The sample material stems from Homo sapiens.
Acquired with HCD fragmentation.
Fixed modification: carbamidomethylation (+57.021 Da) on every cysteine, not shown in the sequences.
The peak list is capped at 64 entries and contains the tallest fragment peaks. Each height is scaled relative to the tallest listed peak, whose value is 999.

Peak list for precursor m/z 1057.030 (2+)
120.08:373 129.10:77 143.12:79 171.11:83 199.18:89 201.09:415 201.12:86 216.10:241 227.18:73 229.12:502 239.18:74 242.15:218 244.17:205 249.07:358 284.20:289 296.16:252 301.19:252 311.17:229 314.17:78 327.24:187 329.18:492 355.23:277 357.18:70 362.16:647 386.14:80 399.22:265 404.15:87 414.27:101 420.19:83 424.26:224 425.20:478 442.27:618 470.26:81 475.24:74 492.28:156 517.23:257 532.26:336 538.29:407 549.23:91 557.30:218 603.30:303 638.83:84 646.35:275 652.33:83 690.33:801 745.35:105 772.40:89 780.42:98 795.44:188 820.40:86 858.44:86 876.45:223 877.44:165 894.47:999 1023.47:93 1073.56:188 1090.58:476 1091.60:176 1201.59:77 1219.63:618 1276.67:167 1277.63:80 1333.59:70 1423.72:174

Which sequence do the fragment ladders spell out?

Precursor: m/z 1057.030; charge: 2+; neutral mass: 2112.045 Da.

y fragments, read from the C-terminus, starting with one water and one proton (19.018):
y2 249.07: +230.05 = perhaps D + D
y3 362.16: +113.09 = L/I
y4 475.24: +113.08 = L/I
y5 532.26: +57.02 = G
y6 603.30: +71.04 = A
y7 690.33: +87.03 = S
y ion 1023.47: +333.14 = a gap that fits F + W (order open)
Gap between the last y ion and the whole peptide (MH+): 1089.58 = a gap, not read here

b series read N-terminus first; origin at a proton (1.007):
b ion 296.16: +295.15 = a gap, not read here
b ion 425.20: +129.04 = E
b ion 538.29: +113.09 = L/I
b ion 652.33: +114.04 = N
b ion 780.42: +128.09 = K
b ion 894.47: +114.05 = N
b ion 1090.58: +196.11 = a gap that fits P + V (order open)
b ion 1219.63: +129.05 = E
b ion 1423.72: +204.09 = a gap that fits F + G (order open)

So far the sequence reads (295.15 Da)ELNKN(196.11 Da)E(204.09 Da)SAGLL(230.05 Da), with masses in place of the unread parts. L stands for leucine or isoleucine, which have the same mass.

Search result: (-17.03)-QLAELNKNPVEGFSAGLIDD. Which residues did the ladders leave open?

Gap 295.15 -> (-17.03)-QLA (295.153)
Gap 196.11 -> PV (196.121)
Gap 204.09 -> GF (204.090)
Gap 230.05 -> DD (230.054)
Calculated mass 2112.038 Da; observed 2112.045 Da.

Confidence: confident, 99%
Peak labels: 249.07 = y2, 362.16 = y3, 475.24 = y4, 532.26 = y5, 603.30 = y6, 690.33 = y7, 1023.47 = y10, 296.16 = b3, 425.20 = b4, 538.29 = b5, 652.33 = b6, 780.42 = b7, 894.47 = b8, 1090.58 = b10, 1219.63 = b11, 1276.67 = b12, 638.83 = b12^2, 1423.72 = b13, 876.45 = b17^2, 1201.59 = y12-18, 877.44 = b8-17, 1073.56 = b10-17, 143.12 = internal GL-28, 171.11 = internal GL, 199.18 = internal LI-28, 201.09 = internal AE, 201.12 = internal VE-28, 216.10 = internal SAG, 227.18 = internal LI, 229.12 = internal VE, 242.15 = internal AGL, 284.20 = internal GLI, 311.17 = internal NPV, 314.17 = internal LAE, 329.18 = internal SAGL, 355.23 = internal AGLI, 357.18 = internal ELN, 399.22 = internal GLID, 120.08 = F immonium